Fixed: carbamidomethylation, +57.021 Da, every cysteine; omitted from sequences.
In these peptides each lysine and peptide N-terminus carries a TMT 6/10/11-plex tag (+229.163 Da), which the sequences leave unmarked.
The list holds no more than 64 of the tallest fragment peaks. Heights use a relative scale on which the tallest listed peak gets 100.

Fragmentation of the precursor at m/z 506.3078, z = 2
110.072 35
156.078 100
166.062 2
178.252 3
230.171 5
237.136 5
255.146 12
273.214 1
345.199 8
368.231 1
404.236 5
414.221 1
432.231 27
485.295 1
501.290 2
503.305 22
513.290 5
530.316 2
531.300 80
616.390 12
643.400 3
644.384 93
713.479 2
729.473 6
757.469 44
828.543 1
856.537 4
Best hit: DSVILVH 99%
Elemental formula: C43[13C]4H79N10[15N]O13
Monoisotopic mass: 1010.5963 Da
Precursor mass error: +4.7 ppm
Bond coverage: 6 of 6
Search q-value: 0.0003
From protein: Rhodanese domain protein (Dhaf_1225, B8G167)
Position in protein: 238-244
Protein's organism: Desulfitobacterium hafniense
Cleavage: one end was not made by the enzyme
Order taken from the database: none
Identified fragments: 110.07 = imm H; 156.08 = y1; 230.17 = whole tag; 237.14 = y2-H2O; 255.15 = y2; 345.20 = b1; 368.23 = y3; 404.24 = a2; 414.22 = b2-H2O; 432.23 = b2; 503.31 = a3; 513.29 = b3-H2O; 531.30 = b3; 616.39 = a4; 644.38 = b4; 729.47 = a5; 757.47 = b5; 828.54 = a6; 856.54 = b6

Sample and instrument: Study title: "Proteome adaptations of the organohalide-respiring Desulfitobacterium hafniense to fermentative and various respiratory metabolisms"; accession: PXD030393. Sampled organism(s): Desulfitobacterium hafniense DCB-2. Conditions of this sample: strain: DCB-2; material: cells; extract: OFF-Gel peptide fraction; fraction: 04. Proteolysis: trypsin. Acquisition details: instrument Orbitrap Fusion Lumos, fragmentation HCD.